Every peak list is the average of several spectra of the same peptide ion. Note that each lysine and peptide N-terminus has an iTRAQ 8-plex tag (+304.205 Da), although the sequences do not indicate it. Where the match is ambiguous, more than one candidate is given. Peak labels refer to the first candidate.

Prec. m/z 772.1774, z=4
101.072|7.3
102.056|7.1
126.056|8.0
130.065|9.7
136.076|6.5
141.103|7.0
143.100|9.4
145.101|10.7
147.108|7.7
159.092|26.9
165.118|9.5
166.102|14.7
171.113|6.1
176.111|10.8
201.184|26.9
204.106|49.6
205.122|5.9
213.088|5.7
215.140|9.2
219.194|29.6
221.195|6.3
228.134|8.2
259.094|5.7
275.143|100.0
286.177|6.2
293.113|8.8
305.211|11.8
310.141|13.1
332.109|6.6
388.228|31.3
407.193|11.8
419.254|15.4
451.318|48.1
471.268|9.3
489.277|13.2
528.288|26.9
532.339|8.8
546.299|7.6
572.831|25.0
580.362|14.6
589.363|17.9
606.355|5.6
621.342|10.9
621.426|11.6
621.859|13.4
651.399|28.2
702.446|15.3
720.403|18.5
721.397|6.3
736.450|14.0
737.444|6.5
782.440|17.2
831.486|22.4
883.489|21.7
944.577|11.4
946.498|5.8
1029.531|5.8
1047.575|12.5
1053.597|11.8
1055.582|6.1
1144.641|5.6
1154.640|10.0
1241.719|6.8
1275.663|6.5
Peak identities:
  451.318 y1
  572.831 y8 2+
  831.486 b5
  589.363 b3
  419.254 b1
  702.446 b4
  736.450 y4
  310.141 PPN(+0.98) internal
  1047.575 y7
  407.193 PPPN(+0.98) internal
  305.211 whole tag
  621.426 y3
  944.577 b6
  621.342 y9 2+
  532.339 b2
  101.072 immonium Q
  102.056 immonium E
  1241.719 y9
  332.109 TDD internal
  1275.663 b9
  737.444 y4 13C
  1144.641 y8
Proposed sequence: NLGIELTDDQLNITPPPN(+0.98)VN(+0.98)GLK (very strong)
Modifications: deamidation on N18 and deamidation on N20
Calculated mass: 3084.6804 Da
Share of listed intensity explained: 32%
Residues the ladder does not order: T7-D9, Q10-T14, P17-V19, G21-L22

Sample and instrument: The analysed material came from Escherichia coli. Fragmented by HCD.